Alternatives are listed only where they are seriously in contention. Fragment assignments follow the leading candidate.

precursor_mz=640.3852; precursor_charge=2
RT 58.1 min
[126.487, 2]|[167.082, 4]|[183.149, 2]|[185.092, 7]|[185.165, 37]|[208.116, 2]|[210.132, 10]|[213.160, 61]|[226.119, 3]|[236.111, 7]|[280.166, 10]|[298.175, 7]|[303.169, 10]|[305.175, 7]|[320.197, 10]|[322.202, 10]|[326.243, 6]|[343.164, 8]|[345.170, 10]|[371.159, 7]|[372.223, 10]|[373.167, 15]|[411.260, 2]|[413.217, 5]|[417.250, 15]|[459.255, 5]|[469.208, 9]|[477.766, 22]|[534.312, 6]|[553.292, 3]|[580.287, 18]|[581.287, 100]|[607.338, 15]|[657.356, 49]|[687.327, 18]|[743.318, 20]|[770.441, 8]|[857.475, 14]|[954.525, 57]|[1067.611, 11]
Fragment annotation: 372.22: y3 +PQK, 459.26: y4 +S, 657.36: y6 +PT, 770.44: y7 +L, 857.48: y8 +S, 954.53: y9 +P, 477.77: y9(2+), 1067.61: y10 +L, 534.31: y10(2+), 213.16: b2 +IV, 326.24: b3 +L, 185.17: a2, 167.08: int. PS-H2O, 185.09: int. PS, 226.12: int. PQ, 280.17: int. LPS-H2O, 298.18: int. LPS, 411.26: int. LPSL
Candidate: IVLPSLPTSPQK
Reliability: almost certain, 99%
Monoisotopic mass: 1278.7547 Da; Precursor mass error: +0.9 ppm; Protein: non-specific serine/threonine protein kinase (SMACR_00327, A0A8S9A572); Taxon: Sordaria macrospora; Precursor neutral mass: 1278.756 Da; Order taken from the database: I1-V2, P7-T8, P10-K12

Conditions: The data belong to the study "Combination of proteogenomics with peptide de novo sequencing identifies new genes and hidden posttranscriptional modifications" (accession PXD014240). Taxonomy: Sordaria macrospora. Sample details: strain: R19027 (wild type); genotype: wild type; genome: PRJNA391581; material: mycelium; time: 7 days; medium: BMM liquid medium; method: trypsin digestion, pH 8. Enzyme used for proteolysis: trypsin.